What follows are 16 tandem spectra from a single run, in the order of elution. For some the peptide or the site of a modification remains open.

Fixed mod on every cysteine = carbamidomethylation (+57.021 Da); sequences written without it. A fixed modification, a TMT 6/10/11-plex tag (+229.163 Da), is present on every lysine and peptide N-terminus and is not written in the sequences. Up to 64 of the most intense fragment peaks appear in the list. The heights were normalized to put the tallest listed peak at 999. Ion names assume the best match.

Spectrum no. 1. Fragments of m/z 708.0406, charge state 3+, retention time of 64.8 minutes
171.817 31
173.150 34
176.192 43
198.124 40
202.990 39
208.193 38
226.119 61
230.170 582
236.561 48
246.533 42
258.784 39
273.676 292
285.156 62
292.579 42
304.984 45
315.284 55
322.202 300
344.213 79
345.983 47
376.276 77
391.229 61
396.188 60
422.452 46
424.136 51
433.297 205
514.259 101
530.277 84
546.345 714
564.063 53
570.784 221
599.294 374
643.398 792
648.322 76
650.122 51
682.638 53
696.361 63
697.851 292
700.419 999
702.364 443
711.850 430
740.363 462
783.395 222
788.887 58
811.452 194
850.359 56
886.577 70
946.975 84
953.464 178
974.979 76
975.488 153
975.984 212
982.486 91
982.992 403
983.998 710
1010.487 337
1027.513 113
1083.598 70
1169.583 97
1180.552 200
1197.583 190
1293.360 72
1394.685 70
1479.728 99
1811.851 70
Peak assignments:
y1 +K	376.276
y2 +G	433.297
y3 +P[Oxidation]	546.345
y3++	273.676
y4 +P	643.398
y4++	322.202
y5 +G	700.419
b1 +N	344.213
b3 +GE	530.277
b9	1027.513
b9++	514.259
b10++ +P[Oxidation]	570.784
b11 +G	1197.583
b11++	599.294
b13++ +PQ	711.850
b14++ +G	740.363
b15++ +P	788.887
y6-NH3	811.452
b6-NH3	783.395
b8-NH3	953.464
b9-NH3	1010.487
b11-NH3	1180.552
a11	1169.583
precursor-NH3+++	702.364
internal PQ-CO	198.124
internal PQ	226.119
internal P[Oxidation]GPQ	396.188
whole tag	230.170
Assignment: NGERGGP[Oxidation]GGP[Oxidation]GPQGPP[Oxidation]GK (likely, 70%) or something else (long shot, 30%)

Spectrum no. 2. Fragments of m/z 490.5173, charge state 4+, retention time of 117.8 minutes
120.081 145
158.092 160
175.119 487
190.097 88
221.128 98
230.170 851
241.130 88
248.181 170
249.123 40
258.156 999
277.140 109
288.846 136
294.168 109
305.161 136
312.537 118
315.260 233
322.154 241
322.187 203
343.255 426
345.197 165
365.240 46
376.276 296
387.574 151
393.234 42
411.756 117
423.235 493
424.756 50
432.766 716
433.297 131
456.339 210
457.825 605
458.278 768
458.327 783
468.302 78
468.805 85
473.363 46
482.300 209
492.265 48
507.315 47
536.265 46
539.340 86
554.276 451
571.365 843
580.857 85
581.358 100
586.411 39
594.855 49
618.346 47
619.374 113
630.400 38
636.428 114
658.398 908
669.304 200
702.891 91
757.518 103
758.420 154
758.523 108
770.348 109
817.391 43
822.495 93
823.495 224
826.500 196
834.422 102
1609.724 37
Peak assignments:
y1 +R	175.119
y2 +F	322.187
y3 +T	423.235
y4 +M	554.276
y5 +D	669.304
y6 +T	770.348
b1 +L	343.255
b2 +L	456.339
b3 +D	571.365
b5++ +HR	432.766
b5+++	288.846
b6++ +V	482.300
b8++ +PQ	594.855
b10++ +TD	702.891
y1-NH3	158.092
y2-NH3	305.161
y4-H2O	536.265
a1	315.260
internal HRV	393.234
F immonium	120.081
whole tag	230.170
Assignment: LLDHRVPQTDMTFR with an M+1 precursor (near certain, 99%)
Chemical formula: C83[13C]4H141N24[15N]O24S | Calculated mass: 1957.0407 Da | Share of listed intensity explained: 44% | Bond coverage: 11 of 13 | Species: Homo sapiens

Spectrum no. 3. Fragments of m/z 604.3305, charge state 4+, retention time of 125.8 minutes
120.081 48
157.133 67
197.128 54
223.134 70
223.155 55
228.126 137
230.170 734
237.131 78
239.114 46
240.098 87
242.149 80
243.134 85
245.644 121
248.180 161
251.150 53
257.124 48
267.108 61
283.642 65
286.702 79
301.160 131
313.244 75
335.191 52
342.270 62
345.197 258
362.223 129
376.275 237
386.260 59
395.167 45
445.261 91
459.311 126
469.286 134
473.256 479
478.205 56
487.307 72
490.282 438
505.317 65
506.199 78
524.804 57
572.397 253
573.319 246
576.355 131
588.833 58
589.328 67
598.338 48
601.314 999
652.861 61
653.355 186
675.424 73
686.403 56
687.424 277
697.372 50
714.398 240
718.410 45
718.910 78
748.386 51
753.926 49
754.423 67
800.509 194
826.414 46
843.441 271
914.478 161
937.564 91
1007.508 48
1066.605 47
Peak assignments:
y1 +K	376.275
b1 +D	345.197
b2 +Q	473.256
b3 +Q	601.314
b4 +L	714.398
b5 +E	843.441
b6 +A	914.478
y2-CH4SO	459.311
y3-CH4SO	572.397
y4-CH4SO	687.424
y5-CH4SO	800.509
y6-CH4SO	937.564
y7-CH4SO	1066.605
b4-NH3	697.372
b5-NH3	826.414
a2	445.261
a3	573.319
a4	686.403
internal QEH	395.167
whole tag	230.170
Assignment: DQQLEALQQEHLDLM[Oxidation]K with an M+1 precursor (likely, 70%) or something else (long shot, 30%)

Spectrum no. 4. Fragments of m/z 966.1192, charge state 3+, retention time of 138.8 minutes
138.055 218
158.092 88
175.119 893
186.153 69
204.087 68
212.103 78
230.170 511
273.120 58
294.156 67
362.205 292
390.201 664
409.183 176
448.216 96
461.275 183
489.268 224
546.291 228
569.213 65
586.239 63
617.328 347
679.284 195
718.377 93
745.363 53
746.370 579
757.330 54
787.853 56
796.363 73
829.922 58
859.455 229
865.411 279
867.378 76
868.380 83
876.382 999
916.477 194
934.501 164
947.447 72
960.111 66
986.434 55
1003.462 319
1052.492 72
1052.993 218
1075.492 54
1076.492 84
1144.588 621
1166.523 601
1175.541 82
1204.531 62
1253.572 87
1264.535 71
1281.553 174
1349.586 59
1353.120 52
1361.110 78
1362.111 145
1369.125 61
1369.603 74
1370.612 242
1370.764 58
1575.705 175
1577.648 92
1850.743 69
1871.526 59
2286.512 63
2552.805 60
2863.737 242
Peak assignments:
y1 +R	175.119
y4 +GTD	448.216
y6 +CA	679.284
y9 +PNI	1003.462
y10 +Y	1166.523
y11 +D	1281.553
y14++ +PGR	796.363
y15++ +C	876.382
y19++	1075.492
y21++ +AE	1175.541
y23++ +VG	1253.572
b1 +C	390.201
b2 +V	489.268
b3 +G	546.291
b4 +A	617.328
b5 +E	746.370
b6 +L	859.455
b7 +G	916.477
b9 +LD	1144.588
b14++	865.411
b17++ +YPN	1052.492
b23++	1361.110
y1-NH3	158.092
y2-NH3	273.120
y9-NH3	986.434
y11-NH3	1264.535
y14-NH3++	787.853
y15-H2O++	867.378
a1	362.205
a2	461.275
a5	718.377
precursor-NH3+++	960.111
internal PN	212.103
whole tag	230.170
b17++ isotope	1052.993
Assignment: CVGAELGLDCPGRDYPNICAGTDR with an M+1 precursor (near certain, 99%)
Chemical formula: C116[13C]4H192N35[15N]O41S3 | Calculated mass: 2894.3312 Da | Share of listed intensity explained: 76% | Bond coverage: 16 of 23 | Species: Homo sapiens

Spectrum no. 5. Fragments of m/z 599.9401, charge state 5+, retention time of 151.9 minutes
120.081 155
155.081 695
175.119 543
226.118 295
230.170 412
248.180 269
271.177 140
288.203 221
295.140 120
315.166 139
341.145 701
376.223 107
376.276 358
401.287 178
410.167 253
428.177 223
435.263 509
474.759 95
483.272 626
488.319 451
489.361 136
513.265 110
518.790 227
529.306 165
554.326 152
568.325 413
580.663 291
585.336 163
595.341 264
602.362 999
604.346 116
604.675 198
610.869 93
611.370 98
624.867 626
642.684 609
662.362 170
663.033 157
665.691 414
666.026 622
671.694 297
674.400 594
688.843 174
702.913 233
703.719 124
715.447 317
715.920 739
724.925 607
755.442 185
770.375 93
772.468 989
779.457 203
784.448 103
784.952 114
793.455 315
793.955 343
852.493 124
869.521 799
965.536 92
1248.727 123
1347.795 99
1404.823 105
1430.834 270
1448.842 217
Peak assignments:
y1 +R	175.119
y2 +L	288.203
y3 +L	401.287
y4 +S	488.319
y5 +N	602.362
y6 +L	715.447
y7 +G	772.468
y8 +P	869.521
y8++	435.263
b3 +HLD	595.341
b4++ +R	376.223
b6 +VD	965.536
b6++	483.272
b7++ +A	518.790
b8++ +V	568.325
b9 +L	1248.727
b9++	624.867
b10 +V	1347.795
b10++	674.400
b11 +T	1448.842
b11++	724.925
b12++ +H	793.455
b12+++	529.306
b14+++ +PG	580.663
b15+++ +A	604.346
b16+++ +D	642.684
b17+++ +S	671.694
y2-NH3	271.177
y5-NH3	585.336
y7-NH3	755.442
y8-NH3	852.493
b6-NH3++	474.759
b11-H2O	1430.834
b11-H2O++	715.920
b12-H2O++	784.448
internal PG	155.081
internal PGA	226.118
internal LNS	315.166
internal PGAD	341.145
internal PGADS	428.177
whole tag	230.170
b15+++ isotope	604.675
b12-H2O++ isotope	784.952
b12++ isotope	793.955
Assignment: HLDRVDAVLVTHPGADSLPGLNSLLR with an M+1 precursor (near certain, 99%)
Chemical formula: C129[13C]4H221N38[15N]O39 | Calculated mass: 2993.6613 Da | Share of listed intensity explained: 80% | Bond coverage: 21 of 25 | Species: Homo sapiens

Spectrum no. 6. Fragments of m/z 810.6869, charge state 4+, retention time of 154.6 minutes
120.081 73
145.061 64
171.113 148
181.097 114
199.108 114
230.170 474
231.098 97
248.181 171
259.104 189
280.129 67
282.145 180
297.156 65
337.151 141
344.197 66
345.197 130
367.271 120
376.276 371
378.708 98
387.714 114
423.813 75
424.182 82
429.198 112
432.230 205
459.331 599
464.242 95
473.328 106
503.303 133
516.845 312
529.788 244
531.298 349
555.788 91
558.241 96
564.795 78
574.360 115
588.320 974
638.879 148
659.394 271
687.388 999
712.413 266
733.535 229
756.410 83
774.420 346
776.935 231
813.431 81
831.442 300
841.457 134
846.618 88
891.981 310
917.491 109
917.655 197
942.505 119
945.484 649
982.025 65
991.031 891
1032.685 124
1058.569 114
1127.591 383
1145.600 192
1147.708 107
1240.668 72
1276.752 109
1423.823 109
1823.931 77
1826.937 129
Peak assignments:
y1 +K	376.276
y2 +K	733.535
y2++	367.271
y3 +I	846.618
y3++	423.813
y4 +A	917.655
y4++	459.331
y5 +D	1032.685
y5++	516.845
y6 +D	1147.708
y6++	574.360
y7 +E	1276.752
y7++	638.879
y8 +F	1423.823
y8++	712.413
y9++ +E	776.935
y10++ +E	841.457
y11++ +T	891.981
y12++ +T	942.505
y13++ +P	991.031
b1 +D	345.197
b2 +S	432.230
b3 +V	531.298
b4 +G	588.320
b5 +V	687.388
b6 +S	774.420
b7 +G	831.442
b8 +N	945.484
b9 +L	1058.569
b10 +S	1145.600
y13-H2O++	982.025
b6-H2O	756.410
b7-H2O	813.431
b10-H2O	1127.591
b11-H2O	1240.668
a3	503.303
a5	659.394
a8	917.491
internal SG	145.061
internal PT-CO	171.113
internal PT-H2O	181.097
internal PT	199.108
internal TE	231.098
internal SGN	259.104
internal PTTE	429.198
internal PTTEE	558.241
F immonium	120.081
whole tag	230.170
Assignment: DSVGVSGNLSLPTTEEFEDDAIKK with an M+1 precursor (near certain, 99%)
Chemical formula: C133[13C]12H235N30[15N]3O49 | Calculated mass: 3237.7225 Da | Share of listed intensity explained: 87% | Bond coverage: 23 of 23 | Species: Homo sapiens

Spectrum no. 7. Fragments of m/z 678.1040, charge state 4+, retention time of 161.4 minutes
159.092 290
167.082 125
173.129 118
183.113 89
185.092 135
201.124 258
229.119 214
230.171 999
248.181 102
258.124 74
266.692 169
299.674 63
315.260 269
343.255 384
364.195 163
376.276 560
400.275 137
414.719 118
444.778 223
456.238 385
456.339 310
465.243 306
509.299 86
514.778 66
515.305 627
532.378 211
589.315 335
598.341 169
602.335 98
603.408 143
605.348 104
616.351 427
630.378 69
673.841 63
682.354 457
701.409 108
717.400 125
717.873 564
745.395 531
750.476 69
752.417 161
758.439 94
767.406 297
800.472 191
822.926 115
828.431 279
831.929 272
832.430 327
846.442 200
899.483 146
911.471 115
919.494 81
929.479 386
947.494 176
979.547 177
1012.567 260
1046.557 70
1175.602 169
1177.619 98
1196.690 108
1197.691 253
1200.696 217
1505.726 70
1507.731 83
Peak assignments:
y1 +K	376.276
y2 +R	532.378
y2++	266.692
y5++ +LQD	444.778
y6++ +E	509.299
y7 +C	1177.619
y7++	589.315
y8++ +W	682.354
y9++ +A	717.873
y10++ +V	767.406
y11++ +E	831.929
b2 +GL	400.275
b3 +D	515.305
b4 +T	616.351
b5 +E	745.395
b6 +T	846.442
b7 +T	947.494
b8 +V	1046.557
b9 +E	1175.602
y3-NH3	630.378
y4-NH3	758.439
y8-NH3++	673.841
y11-H2O++	822.926
b4-H2O	598.341
b6-H2O	828.431
b7-H2O	929.479
a5	717.400
a7	919.494
internal TV-CO	173.129
internal TV-H2O	183.113
internal TV	201.124
internal LD	229.119
internal AW	258.124
W immonium	159.092
whole tag	230.171
y11++ isotope	832.430
Assignment: GLDTETTVEVAWCELQDRK with an M+1 precursor (near certain, 99%)
Chemical formula: C111[13C]8H192N28[15N]2O39S | Calculated mass: 2707.3893 Da | Share of listed intensity explained: 66% | Bond coverage: 15 of 18 | Species: Homo sapiens

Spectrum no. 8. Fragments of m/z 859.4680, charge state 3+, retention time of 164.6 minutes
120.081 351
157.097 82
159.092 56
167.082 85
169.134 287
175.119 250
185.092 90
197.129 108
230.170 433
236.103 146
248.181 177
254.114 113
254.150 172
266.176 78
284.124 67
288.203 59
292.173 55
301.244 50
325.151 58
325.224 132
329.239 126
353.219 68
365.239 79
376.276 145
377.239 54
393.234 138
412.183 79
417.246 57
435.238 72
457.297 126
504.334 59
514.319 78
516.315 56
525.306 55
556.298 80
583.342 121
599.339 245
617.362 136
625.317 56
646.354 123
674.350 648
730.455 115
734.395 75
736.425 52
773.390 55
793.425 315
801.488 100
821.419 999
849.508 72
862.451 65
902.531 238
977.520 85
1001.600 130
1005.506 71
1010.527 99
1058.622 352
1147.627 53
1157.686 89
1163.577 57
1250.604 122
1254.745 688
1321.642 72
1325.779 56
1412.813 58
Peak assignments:
y1 +R	175.119
y3 +LE	417.246
y4 +V	516.315
y5 +T	617.362
y7 +AL	801.488
y8 +T	902.531
y9 +V	1001.600
y10 +G	1058.622
y11 +V	1157.686
y12 +P	1254.745
y13 +A	1325.779
y14 +S	1412.813
b1 +V	329.239
b2 +Q	457.297
b3 +G	514.319
b4 +C	674.350
b5 +F	821.419
b7 +PS	1005.506
b9 +SA	1163.577
b10 +S	1250.604
b11 +A	1321.642
a1	301.244
a4	646.354
a5	793.425
internal VG	157.097
internal PS-H2O	167.082
internal PV-CO	169.134
internal PS	185.092
internal PV	197.129
internal PVG	254.150
internal PVGV	353.219
internal PVGVTA	525.306
F immonium	120.081
whole tag	230.170
Assignment: VQGCFPSSASAPVGVTALTVLER with an M+1 precursor (near certain, 99%)
Chemical formula: C110[13C]4H188N29[15N]O35S | Calculated mass: 2574.3679 Da | Share of listed intensity explained: 71% | Bond coverage: 18 of 22 | Species: Homo sapiens

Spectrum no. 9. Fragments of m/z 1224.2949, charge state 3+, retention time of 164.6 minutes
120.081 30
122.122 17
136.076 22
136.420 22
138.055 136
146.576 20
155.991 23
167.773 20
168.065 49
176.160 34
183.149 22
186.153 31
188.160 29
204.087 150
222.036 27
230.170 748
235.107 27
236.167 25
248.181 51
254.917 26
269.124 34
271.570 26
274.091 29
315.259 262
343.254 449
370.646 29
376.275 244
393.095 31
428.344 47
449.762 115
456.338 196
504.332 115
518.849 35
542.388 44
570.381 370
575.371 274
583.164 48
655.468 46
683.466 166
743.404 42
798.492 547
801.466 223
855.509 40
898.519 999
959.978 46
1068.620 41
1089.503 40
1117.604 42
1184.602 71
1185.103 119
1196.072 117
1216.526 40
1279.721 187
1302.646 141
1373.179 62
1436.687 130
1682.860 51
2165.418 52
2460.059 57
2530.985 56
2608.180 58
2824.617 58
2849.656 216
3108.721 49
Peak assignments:
y1 +K	376.275
y2 +Q	504.332
y3 +A	575.371
y5 +PE	801.466
y6 +P	898.519
y6++	449.762
y8 +GL	1068.620
y10 +PN	1279.721
y19++	1184.602
y24++	1436.687
b1 +L	343.254
b2 +L	456.338
b3 +N	570.381
b4 +L	683.466
b5 +D	798.492
b6 +G	855.509
b10	1302.646
b19++	1196.072
a1	315.259
a2	428.344
a3	542.388
a4	655.468
internal SF	235.107
internal PNG	269.124
F immonium	120.081
Y immonium	136.076
whole tag	230.170
y19++ isotope	1185.103
Assignment: LLNLDGTCADSYSFVFSRDPNGLPPEAQK with an M+1 precursor (near certain, 99%)
Chemical formula: C157[13C]8H255N39[15N]2O51S | Calculated mass: 3668.8550 Da | Share of listed intensity explained: 77% | Bond coverage: 14 of 28 | Species: Homo sapiens

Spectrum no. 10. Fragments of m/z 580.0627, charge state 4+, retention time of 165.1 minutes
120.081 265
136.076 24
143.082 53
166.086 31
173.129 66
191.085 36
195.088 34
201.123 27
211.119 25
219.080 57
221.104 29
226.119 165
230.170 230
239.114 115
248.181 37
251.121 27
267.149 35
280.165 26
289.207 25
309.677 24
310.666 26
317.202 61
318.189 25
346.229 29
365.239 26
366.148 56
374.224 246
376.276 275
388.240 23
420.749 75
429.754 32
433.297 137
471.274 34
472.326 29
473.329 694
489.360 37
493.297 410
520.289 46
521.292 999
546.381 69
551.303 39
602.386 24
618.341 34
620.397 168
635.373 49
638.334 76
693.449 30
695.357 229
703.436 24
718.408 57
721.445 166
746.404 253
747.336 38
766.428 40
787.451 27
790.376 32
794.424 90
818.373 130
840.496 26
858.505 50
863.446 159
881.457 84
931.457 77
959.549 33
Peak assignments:
y1 +K	376.276
y2 +P	473.329
y3 +F	620.397
y4 +T	721.445
y5 +H	858.505
y5++	429.754
y6 +T	959.549
b1 +S	317.202
b2 +G	374.224
b3 +F	521.292
b4 +P	618.341
b5 +Q	746.404
y3-H2O	602.386
y4-H2O	703.436
y5-H2O	840.496
y5-H2O++	420.749
y6-H2O++	471.274
a1	289.207
a2	346.229
a3	493.297
a5	718.408
internal SM-CO	191.085
internal TH-CO	211.119
internal SM	219.080
internal TH-H2O	221.104
internal PQ	226.119
internal TH	239.114
internal SMF	366.148
F immonium	120.081
whole tag	230.170
Assignment: SGFPQVSMFFTHTFPK with an M+1 precursor (near certain, 99%)
Chemical formula: C105[13C]8H164N22[15N]2O26S | Calculated mass: 2315.2178 Da | Share of listed intensity explained: 71% | Bond coverage: 11 of 15 | Species: Homo sapiens

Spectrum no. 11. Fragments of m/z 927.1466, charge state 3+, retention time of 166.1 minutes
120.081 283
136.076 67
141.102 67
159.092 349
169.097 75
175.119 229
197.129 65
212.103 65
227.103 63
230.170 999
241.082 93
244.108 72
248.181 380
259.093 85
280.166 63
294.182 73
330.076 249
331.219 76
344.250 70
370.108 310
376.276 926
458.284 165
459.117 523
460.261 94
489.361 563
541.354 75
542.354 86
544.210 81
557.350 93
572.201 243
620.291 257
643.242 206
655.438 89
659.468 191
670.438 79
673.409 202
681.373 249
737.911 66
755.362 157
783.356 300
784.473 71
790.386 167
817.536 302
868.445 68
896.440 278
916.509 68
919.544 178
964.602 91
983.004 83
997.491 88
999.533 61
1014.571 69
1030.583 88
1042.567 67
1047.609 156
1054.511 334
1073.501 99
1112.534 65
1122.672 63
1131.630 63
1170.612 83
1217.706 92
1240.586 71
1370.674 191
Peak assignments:
y1 +K	376.276
y2 +L	489.361
y4 +GL	659.468
y6 +GT	817.536
y7 +F	964.602
y9 +GT	1122.672
b1 +T	331.219
b2 +E	460.261
b3 +C	620.291
b4 +Y	783.356
b5 +I	896.440
b6 +T	997.491
b7 +G	1054.511
b8 +W	1240.586
a4	755.362
a5	868.445
F immonium	120.081
Y immonium	136.076
W immonium	159.092
whole tag	230.170
Assignment: TECYITGWGETQGTFGTGLLK with an M+2 precursor (near certain, 98%)
Chemical formula: C119[13C]8H195N27[15N]2O38S | Calculated mass: 2776.4148 Da | Share of listed intensity explained: 49% | Bond coverage: 14 of 20 | Species: Homo sapiens

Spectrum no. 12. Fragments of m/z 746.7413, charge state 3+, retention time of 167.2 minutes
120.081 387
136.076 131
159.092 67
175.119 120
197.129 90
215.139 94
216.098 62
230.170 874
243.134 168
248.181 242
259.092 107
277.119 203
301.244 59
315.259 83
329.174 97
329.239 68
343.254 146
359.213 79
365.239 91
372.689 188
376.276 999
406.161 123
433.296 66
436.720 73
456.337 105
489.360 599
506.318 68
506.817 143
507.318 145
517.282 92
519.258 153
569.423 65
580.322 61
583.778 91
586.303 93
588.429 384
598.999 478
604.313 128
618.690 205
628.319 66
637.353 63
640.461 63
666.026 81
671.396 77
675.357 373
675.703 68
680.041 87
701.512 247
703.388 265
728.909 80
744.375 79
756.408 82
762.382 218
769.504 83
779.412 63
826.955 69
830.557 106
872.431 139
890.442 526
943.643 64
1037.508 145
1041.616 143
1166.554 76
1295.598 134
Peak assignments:
y1 +K	376.276
y2 +L	489.360
y3 +V	588.429
y4 +I	701.512
y5 +E	830.557
y6 +L	943.643
b1 +E	359.213
b3 +AS	517.282
b4 +S	604.313
b5 +A	675.357
b6 +S	762.382
b7 +Q	890.442
b8 +F	1037.508
b9 +E	1166.554
b10 +E	1295.598
b4-H2O	586.303
b6-H2O	744.375
b7-H2O	872.431
internal EL-CO	215.139
internal SQ	216.098
internal EL	243.134
internal EE	259.092
internal FE	277.119
internal FEE	406.161
F immonium	120.081
whole tag	230.170
Assignment: EASSASQFEELEIVLK (very likely, 90%)
Chemical formula: C94[13C]8H166N20[15N]2O33 | Calculated mass: 2237.2197 Da | Share of listed intensity explained: 60% | Bond coverage: 14 of 15 | Species: Homo sapiens

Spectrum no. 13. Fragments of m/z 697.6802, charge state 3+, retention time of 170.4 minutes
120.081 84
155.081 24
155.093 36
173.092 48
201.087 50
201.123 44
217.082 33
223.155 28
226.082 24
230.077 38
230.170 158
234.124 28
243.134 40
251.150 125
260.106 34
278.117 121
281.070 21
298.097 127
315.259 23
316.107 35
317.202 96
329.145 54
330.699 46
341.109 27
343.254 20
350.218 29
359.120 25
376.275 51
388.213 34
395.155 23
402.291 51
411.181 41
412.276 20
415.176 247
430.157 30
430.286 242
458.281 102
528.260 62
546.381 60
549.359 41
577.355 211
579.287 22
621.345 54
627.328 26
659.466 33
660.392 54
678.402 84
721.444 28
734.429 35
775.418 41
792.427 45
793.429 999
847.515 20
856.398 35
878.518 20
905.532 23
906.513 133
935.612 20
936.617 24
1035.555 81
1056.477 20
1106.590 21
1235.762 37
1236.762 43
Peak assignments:
y2 +CV	278.117
y3 +H	415.176
y4 +L	528.260
y5 +V	627.328
y7 +ND	856.398
y9 +AE	1056.477
b1 +S	317.202
b2 +L	430.286
b3 +F	577.355
b4 +T	678.402
b5 +D	793.429
b6 +L	906.513
b7 +E	1035.555
b8 +A	1106.590
y2-H2O	260.106
b2-H2O	412.276
b4-H2O	660.392
b5-H2O	775.418
a2	402.291
a3	549.359
a6	878.518
internal EA-CO	173.092
internal EA	201.087
internal TD	217.082
internal LH-CO	223.155
internal ND	230.077
internal LE	243.134
internal LH	251.150
internal HC	298.097
internal NDV	329.145
internal END-H2O	341.109
internal VLH	350.218
internal END	359.120
internal LHC	411.181
internal AEND	430.157
F immonium	120.081
whole tag	230.170
Assignment: SLFTDLEAENDVLHCV (near certain, 99%)
Chemical formula: C88[13C]4H144N21[15N]O31S | Calculated mass: 2090.0193 Da | Share of listed intensity explained: 79% | Bond coverage: 13 of 15 | Species: Homo sapiens

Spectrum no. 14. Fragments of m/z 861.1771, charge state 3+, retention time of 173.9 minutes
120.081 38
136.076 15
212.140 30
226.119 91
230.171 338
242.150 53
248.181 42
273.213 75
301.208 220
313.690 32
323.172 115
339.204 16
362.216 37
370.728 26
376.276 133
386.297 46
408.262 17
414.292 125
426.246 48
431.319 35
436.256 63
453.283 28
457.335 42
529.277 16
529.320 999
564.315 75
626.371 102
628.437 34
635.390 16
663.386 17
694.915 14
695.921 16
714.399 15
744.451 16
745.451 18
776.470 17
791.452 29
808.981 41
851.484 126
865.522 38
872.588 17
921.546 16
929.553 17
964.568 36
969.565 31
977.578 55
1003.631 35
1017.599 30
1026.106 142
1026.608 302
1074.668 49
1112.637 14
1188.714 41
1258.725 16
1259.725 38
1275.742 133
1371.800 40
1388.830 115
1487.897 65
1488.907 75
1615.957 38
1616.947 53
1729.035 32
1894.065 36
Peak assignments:
y1 +K	376.276
y5	872.588
y6 +M	1003.631
y7 +A	1074.668
y8 +N	1188.714
y9 +S	1275.742
y10 +I	1388.830
y10++	694.915
y11 +V	1487.897
y11++	744.451
y12 +Q	1615.957
y13 +L	1729.035
y15++ +PQ	977.578
y16++ +P	1026.106
b1 +A	301.208
b2 +L	414.292
b3 +D	529.320
b4 +P	626.371
b6 +PQ	851.484
b7 +L	964.568
y3-NH3	628.437
y9-NH3	1258.725
y10-NH3	1371.800
y16-NH3++	1017.599
a1	273.213
a2	386.297
internal PQ	226.119
internal QL	242.150
internal PPQ	323.172
internal PQL	339.204
internal PPQL	436.256
internal PPQLQ	564.315
internal PPQLQV	663.386
whole tag	230.171
y16++ isotope	1026.608
y9-NH3 isotope	1259.725
y11 isotope	1488.907
y12 isotope	1616.947
Assignment: ALDPPQLQVISNAMNLLRK with an M+2 precursor (near certain, 99%)
Chemical formula: C109[13C]8H201N29[15N]2O31S | Calculated mass: 2578.5035 Da | Share of listed intensity explained: 85% | Bond coverage: 14 of 18 | Species: Homo sapiens

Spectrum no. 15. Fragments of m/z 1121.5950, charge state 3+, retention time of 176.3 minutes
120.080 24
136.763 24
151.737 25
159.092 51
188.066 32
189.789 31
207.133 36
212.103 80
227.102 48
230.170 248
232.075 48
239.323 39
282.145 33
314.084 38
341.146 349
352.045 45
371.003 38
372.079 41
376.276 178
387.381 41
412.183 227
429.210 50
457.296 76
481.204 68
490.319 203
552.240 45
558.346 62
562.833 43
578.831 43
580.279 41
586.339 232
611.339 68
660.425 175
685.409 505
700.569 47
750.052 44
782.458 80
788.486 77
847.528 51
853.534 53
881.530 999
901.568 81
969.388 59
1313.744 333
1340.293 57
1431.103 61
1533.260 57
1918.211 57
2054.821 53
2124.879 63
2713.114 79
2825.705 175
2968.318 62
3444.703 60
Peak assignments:
y1 +K	376.276
y2 +N	490.319
y4 +GI	660.425
y5 +Q	788.486
y6 +L	901.568
y9 +PEW	1313.744
b2 +VQ	457.296
b3 +E	586.339
b4 +V	685.409
b5 +P	782.458
b6 +V	881.530
a3	558.346
a6	853.534
internal PN	212.103
internal PE	227.102
internal AC	232.075
internal PNE	341.146
internal PNEA	412.183
F immonium	120.080
W immonium	159.092
whole tag	230.170
Assignment: VQEVPVPNEACAYLFTPEWLQGINK with an M+2 precursor (very likely, 90%)
Chemical formula: C149[13C]8H240N34[15N]2O43S | Calculated mass: 3359.7630 Da | Share of listed intensity explained: 71% | Bond coverage: 11 of 24 | Species: Homo sapiens

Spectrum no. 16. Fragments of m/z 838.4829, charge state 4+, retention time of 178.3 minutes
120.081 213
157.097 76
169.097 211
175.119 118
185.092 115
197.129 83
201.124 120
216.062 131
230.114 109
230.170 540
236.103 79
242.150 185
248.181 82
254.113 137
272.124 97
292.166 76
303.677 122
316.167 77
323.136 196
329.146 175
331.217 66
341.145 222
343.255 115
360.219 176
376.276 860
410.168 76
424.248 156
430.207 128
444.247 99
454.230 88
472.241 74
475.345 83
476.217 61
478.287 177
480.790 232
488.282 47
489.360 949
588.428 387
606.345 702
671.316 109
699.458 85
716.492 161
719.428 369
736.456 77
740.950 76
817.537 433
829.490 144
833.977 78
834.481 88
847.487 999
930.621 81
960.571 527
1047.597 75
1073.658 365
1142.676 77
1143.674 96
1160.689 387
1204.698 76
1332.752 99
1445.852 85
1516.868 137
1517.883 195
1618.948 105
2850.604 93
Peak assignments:
y1 +K	376.276
y2 +I	489.360
y3 +V	588.428
y4 +Q	716.492
y5 +T	817.537
y6 +I	930.621
y13	1618.948
b1 +T	331.217
b2 +F	478.287
b3 +Q	606.345
b4 +L	719.428
b5 +Q	847.487
b6 +L	960.571
b7 +L	1073.658
b8 +S	1160.689
y4-NH3	699.458
b8-H2O	1142.676
b8-NH3	1143.674
internal SP-CO	157.097
internal PA	169.097
internal SP	185.092
internal VP	197.129
internal LS	201.124
internal TQ	230.114
internal QL	242.150
internal SPS-H2O	254.113
internal SPS	272.124
internal PAF	316.167
internal PAFN	430.207
internal TITQ	444.247
internal PSSSI	472.241
F immonium	120.081
whole tag	230.170
Assignment: TFQLQLLSPSSSIVPAFNTGTITQVIK with an M+2 precursor (toss-up, 50%) or TFQLQLLSPSSSIVPAFN[Deamidated]TGTITQVIK with an M+1 precursor (toss-up, 50%)
Species: Homo sapiens

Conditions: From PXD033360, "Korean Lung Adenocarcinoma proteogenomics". Species sampled: Homo sapiens. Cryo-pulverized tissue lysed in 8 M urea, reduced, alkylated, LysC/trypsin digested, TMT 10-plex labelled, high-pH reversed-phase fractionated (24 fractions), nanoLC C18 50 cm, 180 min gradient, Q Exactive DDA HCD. Recorded for this sample: material: lung tissue; clinical group: never-smoker lung adenocarcinoma without EGFR or ALK alteration; extract: tryptic peptides, high-pH reversed-phase fraction, global proteome; fraction: 5. Digested with trypsin. Spectra from Q Exactive, fragmentation method HCD.